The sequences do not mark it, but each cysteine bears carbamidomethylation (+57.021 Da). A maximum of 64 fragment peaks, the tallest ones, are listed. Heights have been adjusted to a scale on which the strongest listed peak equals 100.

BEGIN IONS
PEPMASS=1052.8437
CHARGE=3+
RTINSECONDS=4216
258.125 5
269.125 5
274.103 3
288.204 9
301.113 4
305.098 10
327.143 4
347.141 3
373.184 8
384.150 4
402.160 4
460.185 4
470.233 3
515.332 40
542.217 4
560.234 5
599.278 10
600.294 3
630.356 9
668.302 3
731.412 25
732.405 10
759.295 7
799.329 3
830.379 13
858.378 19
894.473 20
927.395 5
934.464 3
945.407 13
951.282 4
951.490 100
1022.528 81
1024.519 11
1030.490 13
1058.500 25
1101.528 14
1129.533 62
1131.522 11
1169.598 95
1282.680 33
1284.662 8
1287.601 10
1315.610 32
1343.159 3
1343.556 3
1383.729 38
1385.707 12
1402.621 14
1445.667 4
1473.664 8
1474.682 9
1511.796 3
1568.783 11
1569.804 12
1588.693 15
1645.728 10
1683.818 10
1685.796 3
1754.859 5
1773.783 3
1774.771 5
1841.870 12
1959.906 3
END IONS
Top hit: SREPECVSLAWSADGQTLFAGYTDNIIR
Est. probability: 0.99
Formula: C137H210N38O46S
Theoretical neutral mass: 3155.4982 Da
Bonds covered: 23 of 27
Source protein: Guanine nucleotide-binding protein subunit beta-like protein (SMACR_07639, A0A8S9A073)
Residues: 281-308
Precursor neutral mass: 3155.509 Da
Peak annotations:
- 258.13: internal AW
- 274.10: internal SAD
- 288.20: y2+
- 301.11: internal DGQ
- 347.14: internal CVS
- 373.18: b3+
- 402.16: internal DGQT
- 460.19: internal WSAD
- 470.23: b4+
- 515.33: y4+
- 599.28: b5+
- 630.36: y5+
- 731.41: y6+
- 759.30: b6+
- 830.38: a7+
- 858.38: b7+
- 894.47: y7+
- 927.40: b8-H2O+
- 934.46: y8-NH3+
- 945.41: b8+
- 951.49: y8+
- 1022.53: y9+
- 1058.50: b9+
- 1129.53: b10+
- 1169.60: y10+
- 1282.68: y11+
- 1315.61: b11+
- 1383.73: y12+
- 1402.62: b12+
- 1473.66: b13+
- 1511.80: y13+
- 1568.78: y14+
- 1588.69: b14+
- 1645.73: b15+
- 1683.82: y15+
- 1754.86: y16+
- 1773.78: b16+
- 1774.77: b16+ M+1
- 1841.87: y17+

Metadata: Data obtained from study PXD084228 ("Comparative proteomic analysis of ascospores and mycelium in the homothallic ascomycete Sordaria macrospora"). In terms of species, the sample is from Sordaria macrospora. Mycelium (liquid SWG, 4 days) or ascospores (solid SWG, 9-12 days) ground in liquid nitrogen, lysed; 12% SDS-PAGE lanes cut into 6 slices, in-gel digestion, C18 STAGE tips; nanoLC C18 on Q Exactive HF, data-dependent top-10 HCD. Experimental condition: genotype: wild type; medium: SWG medium. The peptides come from proteins digested with trypsin. Setup: Q Exactive HF, HCD.